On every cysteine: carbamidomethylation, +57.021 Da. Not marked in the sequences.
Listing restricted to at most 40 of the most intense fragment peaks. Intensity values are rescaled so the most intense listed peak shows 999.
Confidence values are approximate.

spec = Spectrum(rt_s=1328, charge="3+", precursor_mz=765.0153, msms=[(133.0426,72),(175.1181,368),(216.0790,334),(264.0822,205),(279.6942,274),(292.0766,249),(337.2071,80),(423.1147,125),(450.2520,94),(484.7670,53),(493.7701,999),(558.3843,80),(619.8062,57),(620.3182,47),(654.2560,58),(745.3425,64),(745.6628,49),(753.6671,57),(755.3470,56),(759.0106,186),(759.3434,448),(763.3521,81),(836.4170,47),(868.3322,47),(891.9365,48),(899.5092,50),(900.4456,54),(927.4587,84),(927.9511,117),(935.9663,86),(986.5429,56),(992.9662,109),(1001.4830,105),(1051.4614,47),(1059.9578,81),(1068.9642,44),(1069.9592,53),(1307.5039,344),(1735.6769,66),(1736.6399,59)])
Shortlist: {"CMMAQYNRHDSPEDVKRR": "secure, 99%"}
Modified residues: only the fixed ones
Chemical formula: C92H149N33O30S3
Calculated mass: 2292.0310 Da
Mass error: -3.0 ppm
Matched intensity: 83%
Cleavages seen: 10 of 17
Interpreted peaks: 133.0426 a1 | 175.1181 y1 | 264.0822 a2 | 279.6942 y4(2+) | 292.0766 b2 | 337.2071 y5(2+) | 423.1147 b3 | 450.2520 y7(2+) | 484.7670 y8-H2O(2+) | 493.7701 y8(2+) | 558.3843 y4 | 619.8062 y10(2+) | 654.2560 b10(2+) | 759.0106 precursor-H2O(3+) | 759.3434 precursor-NH3(3+) | 836.4170 y13(2+) | 868.3322 b14(2+) | 891.9365 y14-NH3(2+) | 899.5092 y7 | 900.4456 y14(2+) | 927.4587 y15-NH3(2+) | 935.9663 y15(2+) | 986.5429 y8 | 992.9662 y16-NH3(2+) | 1001.4830 y16(2+) | 1051.4614 b17-NH3(2+) | 1059.9578 b17(2+) | 1307.5039 b10 | 1735.6769 b14

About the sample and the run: Sample species: Homo sapiens. Conditions of this sample: extract: whole proteome; method: triplex SILAC (light/medium/heavy), basic reversed-phase fractionation, Q Exactive; silac mix: light lenalidomide 1 uM, medium lenalidomide 10 uM, heavy DMSO; fraction: 19. The digest was prepared with trypsin. Fragmentation used: HCD.